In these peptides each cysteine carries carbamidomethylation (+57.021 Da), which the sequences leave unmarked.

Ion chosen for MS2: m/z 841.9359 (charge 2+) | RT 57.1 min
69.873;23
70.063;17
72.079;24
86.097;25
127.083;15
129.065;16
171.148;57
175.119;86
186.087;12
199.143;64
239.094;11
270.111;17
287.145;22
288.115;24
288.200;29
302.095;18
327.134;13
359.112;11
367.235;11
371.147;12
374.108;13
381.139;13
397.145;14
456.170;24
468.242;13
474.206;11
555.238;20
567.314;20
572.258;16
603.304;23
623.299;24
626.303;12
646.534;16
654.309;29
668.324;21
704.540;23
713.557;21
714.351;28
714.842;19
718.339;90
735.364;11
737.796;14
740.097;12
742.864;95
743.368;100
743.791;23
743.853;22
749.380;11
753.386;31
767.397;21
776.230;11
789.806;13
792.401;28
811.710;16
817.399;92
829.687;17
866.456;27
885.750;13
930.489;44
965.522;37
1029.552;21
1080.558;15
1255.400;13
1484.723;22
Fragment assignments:
m/z 70.063: immonium P
m/z 72.079: immonium V
m/z 86.097: immonium L/I
m/z 171.148: a2
m/z 175.119: y1
m/z 199.143: b2
m/z 288.200: y2
m/z 302.095: int. DGE
m/z 468.242: b5
m/z 603.304: y5
m/z 654.309: b7
m/z 714.351: y13++
m/z 718.339: y6
m/z 735.364: b8-H2O
m/z 742.864: y14++
m/z 743.368: y14++ iso1
m/z 753.386: b8
m/z 792.401: y15++
m/z 817.399: y7
m/z 866.456: b9
m/z 930.489: y8
m/z 965.522: b10
m/z 1029.552: y9
m/z 1080.558: b11
m/z 1484.723: y14
Proposed peptide: VVGPDGEVIVN(deam)GEEIR, almost certain, 99%
Matched intensity: 62%; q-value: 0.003; Protein's organism: Haloferax mediterranei

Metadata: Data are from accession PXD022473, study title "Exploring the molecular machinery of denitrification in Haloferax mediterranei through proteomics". Species: Haloferax mediterranei ATCC 33500. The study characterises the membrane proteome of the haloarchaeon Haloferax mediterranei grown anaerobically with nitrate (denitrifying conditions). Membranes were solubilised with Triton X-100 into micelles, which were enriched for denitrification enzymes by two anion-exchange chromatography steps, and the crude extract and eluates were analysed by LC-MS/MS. Recorded for this sample: strain: R-4 (ATCC 33500); material: membrane fraction (detergent micelles); genotype: wild type; treatment: anaerobic with 50 mM nitrate (denitrifying); time: 6 days anaerobic incubation; medium: 20% salt water with 0.5% yeast extract; extract: Triton X-100 solubilised membrane proteins; method: reversed-phase peptide LC, positive ESI QTOF, Auto MS/MS. The protein sample was treated with trypsin for digestion. These are CID spectra.